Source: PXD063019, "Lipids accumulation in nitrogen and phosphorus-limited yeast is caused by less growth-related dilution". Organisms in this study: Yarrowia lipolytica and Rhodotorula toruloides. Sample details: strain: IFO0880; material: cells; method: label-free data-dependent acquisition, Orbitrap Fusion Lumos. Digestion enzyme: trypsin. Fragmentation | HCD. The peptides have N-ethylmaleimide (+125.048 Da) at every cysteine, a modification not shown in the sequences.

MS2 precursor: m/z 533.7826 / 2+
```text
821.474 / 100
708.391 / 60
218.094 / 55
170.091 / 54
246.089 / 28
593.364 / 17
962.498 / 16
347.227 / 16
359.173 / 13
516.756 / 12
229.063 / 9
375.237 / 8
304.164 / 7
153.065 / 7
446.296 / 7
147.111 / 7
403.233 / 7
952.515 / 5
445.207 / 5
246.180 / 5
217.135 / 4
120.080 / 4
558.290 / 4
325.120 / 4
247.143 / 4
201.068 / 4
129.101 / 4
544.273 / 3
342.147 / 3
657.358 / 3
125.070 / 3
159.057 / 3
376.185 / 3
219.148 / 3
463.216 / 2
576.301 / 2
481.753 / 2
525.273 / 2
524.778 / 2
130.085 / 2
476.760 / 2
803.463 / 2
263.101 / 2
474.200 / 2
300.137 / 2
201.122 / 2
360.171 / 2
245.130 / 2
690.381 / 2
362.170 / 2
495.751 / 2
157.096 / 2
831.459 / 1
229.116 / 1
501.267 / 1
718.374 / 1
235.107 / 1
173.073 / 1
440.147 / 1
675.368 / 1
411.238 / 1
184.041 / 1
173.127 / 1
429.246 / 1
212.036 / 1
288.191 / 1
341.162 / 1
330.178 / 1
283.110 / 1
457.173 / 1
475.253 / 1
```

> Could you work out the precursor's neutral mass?
1065.551 Da, found by subtracting 1.00728 from the m/z and multiplying the difference by 2.

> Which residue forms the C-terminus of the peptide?
K (lysine).

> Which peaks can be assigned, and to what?
ion	m/z
y1 +K	147.111
y2 +V	246.180
y3 +T	347.227
y4 +V	446.296
y5 +F	593.364
y6 +D	708.391
y7 +L	821.474
y7(2+)	411.238
y8 +M	952.515
y8(2+)	476.760
b2 +NM	246.089
b3 +L	359.173
b4 +D	474.200
y1-H2O	129.101
y1-NH3	130.085
y6-H2O	690.381
y7-H2O	803.463
b2-NH3	229.063
b3-H2O	341.162
b3-NH3	342.147
b4-NH3	457.173
a2	218.094
precursor-H2O(2+)	524.778
precursor-NH3(2+)	525.273
int VT-CO	173.127
int VT	201.122
int ML-CO	217.135
int FV-CO	219.148
int LD	229.116
int DF-CO	235.107
int ML	245.130
int FV	247.143
int DF	263.101
int DFV	362.170
int LDF	376.185
int DFVT	463.216
int LDFV	475.253
immonium F	120.080

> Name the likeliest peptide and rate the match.
NMLDFVTVK (0.99)

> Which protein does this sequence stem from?
C-3 sterol dehydrogenase (FGENESH: predicted gene_4.198, A0A0K3CH90, Rhodotorula toruloides), residues 229 to 237; the same sequence is also encoded elsewhere (other genes: 2).

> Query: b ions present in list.
b2, b3 and b4.

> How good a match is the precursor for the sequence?
The deviation from the calculated m/z of 533.7837 is -2.1 ppm.